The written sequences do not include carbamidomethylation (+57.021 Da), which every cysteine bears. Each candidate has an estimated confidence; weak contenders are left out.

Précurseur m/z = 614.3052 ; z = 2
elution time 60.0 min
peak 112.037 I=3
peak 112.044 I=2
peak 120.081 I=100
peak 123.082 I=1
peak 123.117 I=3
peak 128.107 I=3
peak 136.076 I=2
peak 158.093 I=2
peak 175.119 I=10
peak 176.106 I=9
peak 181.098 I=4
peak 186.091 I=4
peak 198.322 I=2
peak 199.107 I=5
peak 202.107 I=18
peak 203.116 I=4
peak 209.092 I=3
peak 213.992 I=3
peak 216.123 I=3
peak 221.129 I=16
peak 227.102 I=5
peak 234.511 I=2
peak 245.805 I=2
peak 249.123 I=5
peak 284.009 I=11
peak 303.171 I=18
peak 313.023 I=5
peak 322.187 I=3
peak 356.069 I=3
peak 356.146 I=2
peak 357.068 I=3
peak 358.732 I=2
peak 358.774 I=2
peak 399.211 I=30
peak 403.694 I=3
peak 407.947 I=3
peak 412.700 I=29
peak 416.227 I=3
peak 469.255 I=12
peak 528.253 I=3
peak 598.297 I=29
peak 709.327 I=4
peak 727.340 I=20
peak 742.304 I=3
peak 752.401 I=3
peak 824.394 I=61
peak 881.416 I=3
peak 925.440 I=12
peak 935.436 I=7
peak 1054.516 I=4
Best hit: [Acetyl]-LFTPEEFFR, 0.99
Modifications: acetylation on the N-terminus | Precursor error: -1.1 ppm | Bond coverage: 7 of 8 | Residues the ladder does not order: L1-F2
Annotated peaks:
120.081  immonium F
128.107  a1
158.093  y1-NH3
175.119  y1
181.098  internal TP-H2O
199.107  internal TP
209.092  internal PE-H2O
221.129  internal FT-CO
227.102  internal PE
249.123  internal FT
303.171  b2
322.187  y2
356.146  internal PEE
403.694  y6-H2O²⁺
412.700  y6²⁺
469.255  y3
598.297  y4
709.327  y5-H2O
727.340  y5
824.394  y6
925.440  y7

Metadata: The sample analysed here came from Homo sapiens. Cleaved with trypsin. These are HCD spectra.